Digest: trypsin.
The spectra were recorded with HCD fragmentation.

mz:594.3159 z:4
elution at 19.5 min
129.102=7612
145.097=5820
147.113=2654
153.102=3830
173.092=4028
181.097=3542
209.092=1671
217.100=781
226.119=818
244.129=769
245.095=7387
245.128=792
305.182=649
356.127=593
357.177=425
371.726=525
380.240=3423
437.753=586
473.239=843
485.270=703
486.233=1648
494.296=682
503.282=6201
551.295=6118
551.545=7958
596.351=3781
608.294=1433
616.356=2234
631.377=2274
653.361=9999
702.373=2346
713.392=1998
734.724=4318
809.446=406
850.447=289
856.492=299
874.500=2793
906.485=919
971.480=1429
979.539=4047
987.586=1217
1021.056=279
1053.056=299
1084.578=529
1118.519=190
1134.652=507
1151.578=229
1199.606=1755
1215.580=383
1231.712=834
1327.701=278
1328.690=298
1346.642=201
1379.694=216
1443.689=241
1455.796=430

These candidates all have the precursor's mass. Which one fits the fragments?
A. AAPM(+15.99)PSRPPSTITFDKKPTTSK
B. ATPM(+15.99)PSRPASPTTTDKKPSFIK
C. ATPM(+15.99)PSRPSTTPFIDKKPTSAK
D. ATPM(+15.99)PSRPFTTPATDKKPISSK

Pick C, ATPM(+15.99)PSRPSTTPFIDKKPTSAK. The b and y ions that match come to 2 for A, 9 for B, 19 for C and 8 for D.

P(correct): 99%
Annotated peaks: y1 +K (147.113) | y3 +SA (305.182) | y5 +PT (503.282) | y6 +K (631.377) | y7^2 +K (380.240) | y8 +D (874.500) | y8^2 (437.753) | y9 +I (987.586) | y9^2 (494.296) | y10 +F (1134.652) | y11 +P (1231.712) | y11^2 (616.356) | y15^2 (809.446) | y18^2 +PSR (979.539) | y18^3 (653.361) | y19^2 +M(+15.99) (1053.056) | y19^3 (702.373) | y20^3 +P (734.724) | y20^4 (551.295) | b2 +AT (173.092) | y1-H2O (129.102) | y5-H2O (485.270) | y7-NH3^2 (371.726) | y8-H2O (856.492) | y19-CH4SO^2 (1021.056) | a2 (145.097) | PM(+15.99)-CO internal (217.100) | DK internal (244.129) | PM(+15.99) internal (245.095) | PF internal (245.128) | PTSA internal (357.177) | PFID internal (473.239) | y20^4 13C (551.545)